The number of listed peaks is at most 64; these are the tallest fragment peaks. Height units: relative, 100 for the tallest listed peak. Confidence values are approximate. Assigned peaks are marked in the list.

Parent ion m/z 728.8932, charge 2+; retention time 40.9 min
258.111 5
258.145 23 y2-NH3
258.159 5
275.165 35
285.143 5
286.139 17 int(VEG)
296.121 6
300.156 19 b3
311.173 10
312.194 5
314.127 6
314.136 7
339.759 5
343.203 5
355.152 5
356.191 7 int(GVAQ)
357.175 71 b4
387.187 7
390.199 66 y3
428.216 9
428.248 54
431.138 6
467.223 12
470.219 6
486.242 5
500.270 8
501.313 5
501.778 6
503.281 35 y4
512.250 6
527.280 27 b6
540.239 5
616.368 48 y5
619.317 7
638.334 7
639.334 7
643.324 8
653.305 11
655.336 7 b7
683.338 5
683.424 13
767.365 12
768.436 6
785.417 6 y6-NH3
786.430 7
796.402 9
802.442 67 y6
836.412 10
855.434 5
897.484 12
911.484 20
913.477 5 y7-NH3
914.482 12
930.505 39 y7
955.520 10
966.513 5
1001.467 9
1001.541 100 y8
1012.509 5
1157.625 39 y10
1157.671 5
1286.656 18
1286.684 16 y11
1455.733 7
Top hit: AVEGVAQWLIDQK (99%)
Molecular formula: C66H105N17O20; Calculated monoisotopic mass: 1455.7722 Da; Precursor error: -0.2 ppm; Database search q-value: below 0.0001; Species: Caulobacter vibrioides; Order not shown by the fragments: A1-V2, D11-K13

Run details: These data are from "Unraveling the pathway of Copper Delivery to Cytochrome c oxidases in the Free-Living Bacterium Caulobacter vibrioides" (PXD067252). Material from Caulobacter vibrioides NA1000 was analysed. Conditions of this sample: strain: NA1000; material: whole cells. The protein sample was treated with trypsin for digestion. Instrument: timsTOF Pro.